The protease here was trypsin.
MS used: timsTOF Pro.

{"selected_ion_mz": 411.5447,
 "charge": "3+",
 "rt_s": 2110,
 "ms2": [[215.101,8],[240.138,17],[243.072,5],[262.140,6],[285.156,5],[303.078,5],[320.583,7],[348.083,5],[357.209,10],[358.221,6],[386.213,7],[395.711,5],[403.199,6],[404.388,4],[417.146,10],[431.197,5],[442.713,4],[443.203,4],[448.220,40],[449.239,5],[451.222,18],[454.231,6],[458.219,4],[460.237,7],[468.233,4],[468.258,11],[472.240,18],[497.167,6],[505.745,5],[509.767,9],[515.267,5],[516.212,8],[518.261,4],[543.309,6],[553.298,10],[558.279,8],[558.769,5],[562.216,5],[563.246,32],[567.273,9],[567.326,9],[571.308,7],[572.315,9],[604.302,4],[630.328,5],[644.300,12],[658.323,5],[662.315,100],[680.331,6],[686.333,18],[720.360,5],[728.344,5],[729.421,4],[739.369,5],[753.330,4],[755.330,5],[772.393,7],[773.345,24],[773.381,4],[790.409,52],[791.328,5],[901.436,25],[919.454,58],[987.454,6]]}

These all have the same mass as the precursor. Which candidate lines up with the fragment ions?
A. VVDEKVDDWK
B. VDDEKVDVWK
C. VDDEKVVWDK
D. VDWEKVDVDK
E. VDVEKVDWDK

E, which is VDVEKVDWDK. How many b and y ions does each candidate match? 9 for A, 4 for B, 6 for C, 5 for D and 12 for E.

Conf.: 0.99
Identified fragments:
b2: 215.101
y2: 262.140
y6^2: 395.711
y3-17: 431.197
y3: 448.220
y7-18^2: 451.222
y7^2: 460.237
int(DVEK): 472.240
y8^2: 509.767
int(VDWD): 516.212
b5-18: 553.298
y9-18^2: 558.279
y9-17^2: 558.769
y4: 563.246
y9^2: 567.273
b5: 571.308
y5-18: 644.300
y5: 662.315
y6-18: 772.393
y6-17: 773.381
y6: 790.409
y7-18: 901.436
y7: 919.454